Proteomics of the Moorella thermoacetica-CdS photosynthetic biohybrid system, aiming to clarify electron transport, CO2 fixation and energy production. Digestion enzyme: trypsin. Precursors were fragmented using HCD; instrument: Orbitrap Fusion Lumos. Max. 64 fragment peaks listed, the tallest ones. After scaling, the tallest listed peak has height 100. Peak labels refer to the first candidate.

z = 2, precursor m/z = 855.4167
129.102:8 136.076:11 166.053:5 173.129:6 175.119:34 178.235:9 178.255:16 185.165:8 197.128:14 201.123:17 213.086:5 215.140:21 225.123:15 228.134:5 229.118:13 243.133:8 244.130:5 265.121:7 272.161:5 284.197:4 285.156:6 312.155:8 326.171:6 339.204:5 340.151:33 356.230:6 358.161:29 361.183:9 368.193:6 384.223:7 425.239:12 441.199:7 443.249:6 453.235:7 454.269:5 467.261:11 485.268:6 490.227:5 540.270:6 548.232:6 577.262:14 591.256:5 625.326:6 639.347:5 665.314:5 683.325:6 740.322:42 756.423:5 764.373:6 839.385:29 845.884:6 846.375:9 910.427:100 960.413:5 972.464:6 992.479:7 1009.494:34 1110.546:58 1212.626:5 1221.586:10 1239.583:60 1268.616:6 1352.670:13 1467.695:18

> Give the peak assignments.
y1 at 175.119; y3 at 361.183; y4 at 490.227; y5 at 577.262; y6 at 740.322; y7 at 839.385; y8 at 910.427; y9 at 1009.494; y10 at 1110.546; y11 at 1239.583; y12 at 1352.670; y13 at 1467.695; b2 at 243.133; b3 at 358.161; y9-NH3 at 992.479; y11-H2O at 1221.586; b2-H2O at 225.123; b3-H2O at 340.151; b4-H2O at 453.235; b6-H2O at 683.325; a2 at 215.140; int(TV-CO) at 173.129; int(TV) at 201.123; int(LD) at 229.118; int(TVA) at 272.161; int(IETV) at 443.249; imm(Y) at 136.076

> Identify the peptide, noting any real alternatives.
ELDIETVAVYSEADR, 99%

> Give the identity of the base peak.
Peak at m/z 910.427, assigned y8: the last 8 residues (AVYSEADR), charge 1+.

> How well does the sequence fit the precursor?
theoretical_mz=855.4151; error=+1.9 ppm.

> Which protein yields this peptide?
Biotin carboxylase (Moth_1524, Q2RIA6), residues 23 to 37 (shared; other genes: 1).